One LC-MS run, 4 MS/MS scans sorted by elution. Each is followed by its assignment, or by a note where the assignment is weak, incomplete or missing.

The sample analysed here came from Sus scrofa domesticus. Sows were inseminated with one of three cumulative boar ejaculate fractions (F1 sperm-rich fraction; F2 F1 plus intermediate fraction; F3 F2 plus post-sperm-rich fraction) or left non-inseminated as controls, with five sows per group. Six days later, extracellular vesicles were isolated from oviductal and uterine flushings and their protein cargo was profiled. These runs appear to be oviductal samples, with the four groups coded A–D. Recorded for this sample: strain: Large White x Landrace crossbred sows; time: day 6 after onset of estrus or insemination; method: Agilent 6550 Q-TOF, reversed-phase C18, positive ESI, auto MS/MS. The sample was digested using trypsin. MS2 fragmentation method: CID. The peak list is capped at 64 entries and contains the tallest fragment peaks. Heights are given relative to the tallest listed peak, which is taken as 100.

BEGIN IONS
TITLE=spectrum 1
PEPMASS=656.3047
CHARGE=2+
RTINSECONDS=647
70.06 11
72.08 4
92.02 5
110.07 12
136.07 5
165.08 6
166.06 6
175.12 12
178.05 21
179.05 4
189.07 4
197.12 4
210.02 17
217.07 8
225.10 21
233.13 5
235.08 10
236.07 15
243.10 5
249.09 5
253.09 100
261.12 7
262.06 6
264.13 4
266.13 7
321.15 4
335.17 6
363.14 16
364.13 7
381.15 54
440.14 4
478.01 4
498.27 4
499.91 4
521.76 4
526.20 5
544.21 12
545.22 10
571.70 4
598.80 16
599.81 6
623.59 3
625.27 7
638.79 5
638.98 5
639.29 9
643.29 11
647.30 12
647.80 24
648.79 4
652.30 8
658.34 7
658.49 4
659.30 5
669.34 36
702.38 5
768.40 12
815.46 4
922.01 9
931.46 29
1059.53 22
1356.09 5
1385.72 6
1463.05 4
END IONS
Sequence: DHQYVPYAYR
Estimated confidence: near certain
Mods: none
Intensity explained: 66%
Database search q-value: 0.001
Assignments: 70.06 (Imm-P); 72.08 (Imm-V); 110.07 (Imm-H); 136.07 (Imm-Y); 175.12 (y1+); 225.10 (a2+); 235.08 (b2-H2O+); 253.09 (b2+); 261.12 (PY internal); 321.15 (y2-NH3+); 335.17 (y5++); 363.14 (b3-H2O+); 381.15 (b3+); 521.76 (y8-NH3++); 526.20 (b4-H2O+); 544.21 (b4+); 598.80 (y9++); 625.27 (b5-H2O+); 643.29 (b5+); 647.30 (precursor-H2O++); 647.80 (precursor-NH3++); 652.30 (y5-NH3+); 669.34 (y5+); 768.40 (y6+); 931.46 (y7+); 1059.53 (y8+)

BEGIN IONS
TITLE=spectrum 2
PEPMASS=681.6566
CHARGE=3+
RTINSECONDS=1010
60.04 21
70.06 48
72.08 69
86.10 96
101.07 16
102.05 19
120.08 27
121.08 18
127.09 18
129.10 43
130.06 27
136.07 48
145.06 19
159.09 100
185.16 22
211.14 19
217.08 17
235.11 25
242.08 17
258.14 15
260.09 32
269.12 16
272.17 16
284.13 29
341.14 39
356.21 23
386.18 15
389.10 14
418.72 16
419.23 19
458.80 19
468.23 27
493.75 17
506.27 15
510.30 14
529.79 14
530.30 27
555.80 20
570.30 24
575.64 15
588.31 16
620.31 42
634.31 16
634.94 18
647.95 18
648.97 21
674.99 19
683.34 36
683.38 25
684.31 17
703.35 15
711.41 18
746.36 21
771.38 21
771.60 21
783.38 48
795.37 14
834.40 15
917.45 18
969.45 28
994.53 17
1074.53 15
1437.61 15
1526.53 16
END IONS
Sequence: DGSVQKPGFSAWYNSFPR
Estimated confidence: very likely
Mods: none
Intensity explained: 38%
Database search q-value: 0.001
Assignments: 70.06 (Imm-P); 72.08 (Imm-V); 101.07 (Imm-Q); 120.08 (Imm-F); 136.07 (Imm-Y); 145.06 (a2+); 159.09 (Imm-W); 242.08 (b3-H2O+); 260.09 (b3+); 272.17 (y2+); 341.14 (b4-H2O+); 419.23 (y3+); 506.27 (y4+); 620.31 (y5+); 783.38 (y6+); 834.40 (y14-NH3++); 969.45 (y7+); 1074.53 (b11+)

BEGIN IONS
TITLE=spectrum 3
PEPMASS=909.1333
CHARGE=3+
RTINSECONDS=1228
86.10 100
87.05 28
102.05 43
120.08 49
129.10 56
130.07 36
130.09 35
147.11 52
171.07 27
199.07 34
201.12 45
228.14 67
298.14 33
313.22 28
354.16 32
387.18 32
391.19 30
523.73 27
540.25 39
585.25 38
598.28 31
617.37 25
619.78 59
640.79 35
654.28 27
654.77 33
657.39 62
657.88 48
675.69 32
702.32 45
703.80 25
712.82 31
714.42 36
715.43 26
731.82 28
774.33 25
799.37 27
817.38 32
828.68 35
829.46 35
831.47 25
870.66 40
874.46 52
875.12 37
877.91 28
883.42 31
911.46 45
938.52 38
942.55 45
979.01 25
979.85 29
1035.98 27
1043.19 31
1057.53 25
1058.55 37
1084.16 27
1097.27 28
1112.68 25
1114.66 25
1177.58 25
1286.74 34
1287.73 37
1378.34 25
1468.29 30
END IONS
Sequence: GASISHC(+57.02)PNSNLSLSSGLLNVQEVLK with an M+1 precursor
Estimated confidence: toss-up
Assignments: 86.10 (Imm-L/I); 102.05 (Imm-E); 130.09 (y1-NH3+); 147.11 (y1+); 619.78 (b12++); 715.43 (y6+); 883.42 (b18-NH3++); 942.55 (y8+); 1112.68 (y10+); 1286.74 (y12+)

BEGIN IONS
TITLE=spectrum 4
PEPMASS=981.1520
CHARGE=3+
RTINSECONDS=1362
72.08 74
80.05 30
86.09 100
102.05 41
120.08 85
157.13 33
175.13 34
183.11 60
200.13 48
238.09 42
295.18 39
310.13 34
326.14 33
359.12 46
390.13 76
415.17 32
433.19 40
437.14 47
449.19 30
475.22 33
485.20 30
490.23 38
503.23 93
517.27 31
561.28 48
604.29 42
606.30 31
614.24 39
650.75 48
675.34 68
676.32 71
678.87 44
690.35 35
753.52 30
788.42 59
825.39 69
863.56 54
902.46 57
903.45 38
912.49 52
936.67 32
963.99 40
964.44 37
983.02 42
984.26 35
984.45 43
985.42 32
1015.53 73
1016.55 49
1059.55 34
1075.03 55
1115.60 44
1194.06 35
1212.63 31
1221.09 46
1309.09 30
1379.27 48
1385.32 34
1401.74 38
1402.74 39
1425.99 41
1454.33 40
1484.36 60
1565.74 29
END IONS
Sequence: INGM(+15.99)APPQPDSQEGFLQVLNLANDEVK with an M+1 precursor
Estimated confidence: likely
Could also be: INGM(+15.99)APPQPDSQEGFLQVLN(+0.98)LANDEVK [long shot]
Either deamidation, or the instrument picked a heavier isotope.
Assignments under the best match: 72.08 (Imm-V); 86.09 (Imm-L/I); 359.12 (NDE internal); 415.17 (b4-NH3+); 503.23 (b5+); 604.29 (y5+); 614.24 (PDSQEG internal); 675.34 (y6+); 788.42 (y7+); 825.39 (b8+); 902.46 (y8+); 1015.53 (y9+)